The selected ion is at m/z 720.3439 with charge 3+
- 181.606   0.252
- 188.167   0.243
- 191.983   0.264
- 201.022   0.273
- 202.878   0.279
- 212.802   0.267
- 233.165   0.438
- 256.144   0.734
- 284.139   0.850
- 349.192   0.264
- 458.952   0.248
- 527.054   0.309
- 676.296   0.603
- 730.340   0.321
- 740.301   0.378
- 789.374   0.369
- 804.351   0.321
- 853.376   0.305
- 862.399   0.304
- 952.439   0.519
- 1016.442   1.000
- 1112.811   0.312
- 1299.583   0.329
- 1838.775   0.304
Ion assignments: 1016.442 -> y(8), 676.296 -> y(6)-CH4SO, 233.165 -> a(2), 740.301 -> y(6), 1299.583 -> y(10), 730.340 -> b(7)-NH3, 853.376 -> y(7), 349.192 -> y(3)
Candidates: {"FLSDNGILPWYIEDM[+15.9949]MAK": "85%", "FLSDNGILPWYIEDMM[+15.9949]AK": "5%"}
Chemical formula: C99H147N21O29S2; Error: -0.8 ppm; Matched intensity: 38%; Cleavages seen: 5 of 17; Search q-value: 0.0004; Organism: Flavobacterium johnsoniae; Residues whose order the peaks leave open: F1-L8, P9-W10, E13-M15, M16-K18

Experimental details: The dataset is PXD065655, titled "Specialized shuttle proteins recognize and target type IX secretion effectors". Organism of origin: Flavobacterium johnsoniae. Sample details: strain: CJ1827 (streptomycin-resistant derivative of ATCC 17061); material: cell lysate; medium: Casitone Yeast Extract (CYE); extract: anti-GFP co-immunoprecipitation after DSSO cross-linking. Proteolysis was carried out with trypsin. Measurements were performed with Q Exactive Plus as the instrument. Fragment peaks have been charge-reduced to 1+ wherever their charge could be determined.